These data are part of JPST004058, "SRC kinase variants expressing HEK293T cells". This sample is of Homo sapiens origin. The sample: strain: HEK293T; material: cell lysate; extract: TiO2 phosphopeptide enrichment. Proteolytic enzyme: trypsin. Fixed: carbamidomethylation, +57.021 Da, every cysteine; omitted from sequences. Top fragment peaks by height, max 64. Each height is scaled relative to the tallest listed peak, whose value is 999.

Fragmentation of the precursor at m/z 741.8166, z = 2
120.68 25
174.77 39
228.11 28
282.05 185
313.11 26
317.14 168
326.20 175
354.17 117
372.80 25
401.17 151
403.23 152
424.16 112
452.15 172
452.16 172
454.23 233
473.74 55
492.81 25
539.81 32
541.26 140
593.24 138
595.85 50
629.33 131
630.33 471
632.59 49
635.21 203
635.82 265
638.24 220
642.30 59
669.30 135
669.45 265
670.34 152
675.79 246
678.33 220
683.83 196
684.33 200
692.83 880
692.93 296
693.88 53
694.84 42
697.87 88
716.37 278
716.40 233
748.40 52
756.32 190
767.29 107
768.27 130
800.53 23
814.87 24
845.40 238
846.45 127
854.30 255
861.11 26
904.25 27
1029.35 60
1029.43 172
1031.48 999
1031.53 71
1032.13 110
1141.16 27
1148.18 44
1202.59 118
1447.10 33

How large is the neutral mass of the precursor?
First m/z − 1.00728, then × 2: 1481.619 Da.

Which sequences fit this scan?
NS(ph)GIWESPELDR [firm]

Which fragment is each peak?
403.23 = y3, 629.33 = y5, 716.37 = y6, 845.40 = y7, 1031.48 = y8, 282.05 = b2, 452.15 = b4, 638.24 = b5, 854.30 = b7, 635.82 = y11-H3PO4++, 675.79 = y11-H2O++, 354.17 = b4-H3PO4, 669.30 = b6-H3PO4, 756.32 = b7-H3PO4, 692.83 = prec-H3PO4++

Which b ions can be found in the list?
b2, b4, b5 and b7.